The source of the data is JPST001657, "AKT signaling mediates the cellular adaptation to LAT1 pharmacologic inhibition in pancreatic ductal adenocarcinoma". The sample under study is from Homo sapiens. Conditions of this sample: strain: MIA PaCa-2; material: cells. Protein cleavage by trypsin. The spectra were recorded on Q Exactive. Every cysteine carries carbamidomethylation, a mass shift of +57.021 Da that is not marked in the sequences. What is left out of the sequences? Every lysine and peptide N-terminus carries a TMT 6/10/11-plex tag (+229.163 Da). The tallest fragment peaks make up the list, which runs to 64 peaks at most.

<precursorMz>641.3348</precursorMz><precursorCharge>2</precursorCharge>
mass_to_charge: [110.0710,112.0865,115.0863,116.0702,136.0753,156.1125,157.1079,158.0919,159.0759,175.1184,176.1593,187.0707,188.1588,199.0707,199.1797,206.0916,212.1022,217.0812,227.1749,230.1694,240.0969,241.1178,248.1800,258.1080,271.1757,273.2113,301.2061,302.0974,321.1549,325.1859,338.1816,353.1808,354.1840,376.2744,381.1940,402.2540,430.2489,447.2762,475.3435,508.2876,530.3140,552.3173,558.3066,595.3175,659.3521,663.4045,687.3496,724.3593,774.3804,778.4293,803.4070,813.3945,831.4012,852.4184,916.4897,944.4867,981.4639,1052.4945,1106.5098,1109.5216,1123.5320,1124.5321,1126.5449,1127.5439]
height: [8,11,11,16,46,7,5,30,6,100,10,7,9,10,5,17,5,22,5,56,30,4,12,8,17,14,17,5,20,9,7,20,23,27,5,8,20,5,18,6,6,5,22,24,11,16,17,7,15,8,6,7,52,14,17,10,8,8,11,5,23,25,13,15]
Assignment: AEQESGLYR (confident, 99%)
Modifications: only the fixed ones | Elemental formula: C52[13C]4H89N14[15N]O19 | Calculated monoisotopic mass: 1280.6564 Da | Error: -1.0 ppm | Matched intensity: 62% | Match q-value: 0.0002 | Protein match: Midasin (MDN1, Q9NU22) | Taxon: Homo sapiens | Precursor neutral mass: 1280.655 Da | Stretches of unproven order: none
Ions assigned: imm(R-NH3) at 112.0865, imm(Y) at 136.0753, y1-H2O at 157.1079, y1-NH3 at 158.0919, y1 at 175.1184, int. ES-H2O at 199.0707, int. ES at 217.0812, intact tag at 230.1694, int. EQ-H2O at 240.0969, int. EQ at 258.1080, a1 at 273.2113, b1 at 301.2061, y2-NH3 at 321.1549, y2 at 338.1816, a2 at 402.2540, b2 at 430.2489, y4 at 508.2876, a3 at 530.3140, b3 at 558.3066, y5 at 595.3175, a4 at 659.3521, b4 at 687.3496, y6 at 724.3593, b5 at 774.3804, a6 at 803.4070, b6-H2O at 813.3945, b6 at 831.4012, y7 at 852.4184, a7 at 916.4897, b7 at 944.4867, y8 at 981.4639